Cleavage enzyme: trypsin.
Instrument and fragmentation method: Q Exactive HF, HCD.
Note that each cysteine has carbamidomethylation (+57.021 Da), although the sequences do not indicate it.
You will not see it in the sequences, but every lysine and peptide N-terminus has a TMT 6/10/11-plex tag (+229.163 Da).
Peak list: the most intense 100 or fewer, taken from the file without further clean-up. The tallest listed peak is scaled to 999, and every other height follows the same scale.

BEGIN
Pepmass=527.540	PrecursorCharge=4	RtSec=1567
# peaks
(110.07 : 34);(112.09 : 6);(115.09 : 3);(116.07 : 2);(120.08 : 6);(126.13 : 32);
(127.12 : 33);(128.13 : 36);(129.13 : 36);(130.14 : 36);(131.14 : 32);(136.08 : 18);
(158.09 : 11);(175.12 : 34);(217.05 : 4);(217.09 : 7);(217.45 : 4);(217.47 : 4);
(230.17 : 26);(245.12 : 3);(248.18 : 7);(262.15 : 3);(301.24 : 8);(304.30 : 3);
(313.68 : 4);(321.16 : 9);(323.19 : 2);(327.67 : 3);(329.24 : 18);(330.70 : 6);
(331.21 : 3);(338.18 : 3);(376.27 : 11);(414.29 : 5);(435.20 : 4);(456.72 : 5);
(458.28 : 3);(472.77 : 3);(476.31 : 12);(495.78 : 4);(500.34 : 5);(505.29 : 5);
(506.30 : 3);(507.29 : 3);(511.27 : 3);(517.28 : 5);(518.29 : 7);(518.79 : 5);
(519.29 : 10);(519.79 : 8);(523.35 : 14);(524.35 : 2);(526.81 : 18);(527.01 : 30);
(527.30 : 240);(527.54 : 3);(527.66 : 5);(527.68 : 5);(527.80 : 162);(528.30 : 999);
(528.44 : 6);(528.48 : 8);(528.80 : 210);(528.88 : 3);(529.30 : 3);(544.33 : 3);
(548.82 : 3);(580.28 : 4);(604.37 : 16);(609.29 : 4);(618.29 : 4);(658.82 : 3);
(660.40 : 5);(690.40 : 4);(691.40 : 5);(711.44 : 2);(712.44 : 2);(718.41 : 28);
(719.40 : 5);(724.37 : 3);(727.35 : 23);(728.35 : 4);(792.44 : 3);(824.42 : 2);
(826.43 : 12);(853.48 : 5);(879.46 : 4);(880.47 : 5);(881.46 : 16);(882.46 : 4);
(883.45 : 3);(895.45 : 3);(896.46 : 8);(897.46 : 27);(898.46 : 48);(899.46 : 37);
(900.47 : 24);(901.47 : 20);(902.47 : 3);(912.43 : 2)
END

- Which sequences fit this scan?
  GETHEEVHSVLHFK [near certain]

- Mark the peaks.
  * 110.07 = H immonium
* 120.08 = F immonium
* 126.13 = reporter ion
* 127.12 = reporter ion
* 128.13 = reporter ion
* 129.13 = reporter ion
* 130.14 = reporter ion
* 131.14 = reporter ion
* 230.17 = intact tag
* 327.67 = b4++
* 330.70 = y3++
* 331.21 = y3++ 13C
* 376.27 = y1
* 456.72 = b6++
* 517.28 = b3
* 523.35 = y2
* 524.35 = y2 13C
* 527.54 = precursor++++
* 548.82 = y7++
* 609.29 = b9-H2O++
* 618.29 = b9++
* 658.82 = b10-H2O++
* 660.40 = y3
* 718.41 = y10-H2O++
* 724.37 = b11++
* 912.43 = b6

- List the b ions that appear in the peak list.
  b3, b4, b6, b9 and b11.

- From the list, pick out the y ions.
  y1, y2, y3 and y7.